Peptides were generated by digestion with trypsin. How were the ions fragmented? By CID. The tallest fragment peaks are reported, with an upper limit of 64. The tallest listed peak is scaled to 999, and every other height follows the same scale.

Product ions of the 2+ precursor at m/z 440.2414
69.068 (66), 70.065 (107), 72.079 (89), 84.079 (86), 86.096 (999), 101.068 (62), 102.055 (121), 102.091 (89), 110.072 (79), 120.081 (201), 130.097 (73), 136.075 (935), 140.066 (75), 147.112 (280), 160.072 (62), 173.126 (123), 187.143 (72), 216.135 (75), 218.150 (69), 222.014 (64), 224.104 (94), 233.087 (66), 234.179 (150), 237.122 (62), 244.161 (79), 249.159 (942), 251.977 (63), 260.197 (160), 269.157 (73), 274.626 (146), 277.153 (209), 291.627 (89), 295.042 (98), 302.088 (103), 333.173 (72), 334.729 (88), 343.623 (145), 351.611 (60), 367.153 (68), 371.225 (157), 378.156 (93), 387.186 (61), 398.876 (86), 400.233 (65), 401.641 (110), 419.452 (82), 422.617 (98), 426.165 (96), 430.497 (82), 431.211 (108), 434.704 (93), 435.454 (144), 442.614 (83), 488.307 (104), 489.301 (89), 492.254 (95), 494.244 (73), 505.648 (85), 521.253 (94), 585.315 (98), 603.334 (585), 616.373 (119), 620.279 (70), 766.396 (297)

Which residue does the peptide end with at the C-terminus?
Lysine, written K.

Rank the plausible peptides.
LYDVELK
Assignment confidence: high, 90%

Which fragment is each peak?
imm(L/I) at 86.096 | a2 at 249.159 | imm(Y) at 136.075 | y5 at 603.334 | y6 at 766.396 | y1 at 147.112 | b2 at 277.153 | y2 at 260.197 | y3-H2O at 371.225 | imm(E) at 102.055 | y4 at 488.307 | imm(V) at 72.079

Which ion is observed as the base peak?
Identity of m/z 86.096: imm(L/I) - the immonium ion of leucine or isoleucine.

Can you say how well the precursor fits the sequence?
We calculate m/z 440.2447, so the error is -7.6 ppm.

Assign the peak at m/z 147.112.
m/z 147.112, ion y1, the last residue (K), charge 1+.

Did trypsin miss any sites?
Count: 0.